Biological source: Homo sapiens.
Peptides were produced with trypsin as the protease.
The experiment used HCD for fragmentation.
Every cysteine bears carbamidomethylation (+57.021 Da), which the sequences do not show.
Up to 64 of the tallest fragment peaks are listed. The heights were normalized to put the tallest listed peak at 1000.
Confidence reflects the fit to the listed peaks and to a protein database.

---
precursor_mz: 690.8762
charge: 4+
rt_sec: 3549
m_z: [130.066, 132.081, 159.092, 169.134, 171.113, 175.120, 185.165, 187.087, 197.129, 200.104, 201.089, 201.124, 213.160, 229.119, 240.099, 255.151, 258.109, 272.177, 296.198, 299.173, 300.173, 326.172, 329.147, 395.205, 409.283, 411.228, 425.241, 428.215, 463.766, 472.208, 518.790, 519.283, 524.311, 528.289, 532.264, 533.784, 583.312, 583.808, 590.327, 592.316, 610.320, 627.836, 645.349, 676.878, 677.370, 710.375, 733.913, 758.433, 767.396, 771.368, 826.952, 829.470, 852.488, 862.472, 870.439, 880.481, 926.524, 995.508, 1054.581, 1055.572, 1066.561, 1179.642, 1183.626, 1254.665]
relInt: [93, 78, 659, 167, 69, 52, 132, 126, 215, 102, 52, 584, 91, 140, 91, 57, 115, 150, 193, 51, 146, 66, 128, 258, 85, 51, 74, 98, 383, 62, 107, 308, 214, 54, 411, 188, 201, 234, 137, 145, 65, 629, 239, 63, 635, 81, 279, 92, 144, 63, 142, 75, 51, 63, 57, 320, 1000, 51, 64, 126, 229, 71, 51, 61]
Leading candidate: DIPVVIDADGLWLVAQQ(deam)PALIHGYR (0.90); or DIPVVIDADGLWLVAQ(deam)QPALIHGYR (0.10)
Formula: C128H198N32O36 | Calculated monoisotopic mass: 2759.4647 Da | Precursor error: +4.0 ppm | Matched intensity: 75% | Bond coverage: 18 of 24 | Organism: Homo sapiens | Order not shown by the fragments: D1-I2, I6-G10, G23-Y24
Peak assignments (first sequence): 159.092 -> immonium W | 169.134 -> internal-PV-28 | 171.113 -> internal-GL | 175.120 -> y1 | 185.165 -> internal-VI-28 | 197.129 -> internal-PV | 200.104 -> internal-AQ | 201.124 -> a2 | 213.160 -> internal-VI | 229.119 -> b2 | 258.109 -> internal-QQ(deam) | 272.177 -> internal-LW-28 | 296.198 -> internal-PVV | 299.173 -> internal-VAQ | 300.173 -> internal-LW | 326.172 -> b3 | 329.147 -> internal-AQQ(deam) | 395.205 -> y3 | 409.283 -> internal-IPVV | 411.228 -> internal-Q(deam)PAL | 425.241 -> b4 | 428.215 -> internal-VAQQ(deam) | 463.766 -> y8(2+) | 524.311 -> b5 | 528.289 -> y9(2+) | 532.264 -> y4 | 583.808 -> y10-17(2+) | 592.316 -> y10(2+) | 627.836 -> y11(2+) | 645.349 -> y5 | 677.370 -> y12(2+) | 733.913 -> y13(2+) | 758.433 -> y6 | 826.952 -> y14(2+) | 829.470 -> y7 | 926.524 -> y8 | 995.508 -> b10 | 1055.572 -> y9 | 1183.626 -> y10 | 1254.665 -> y11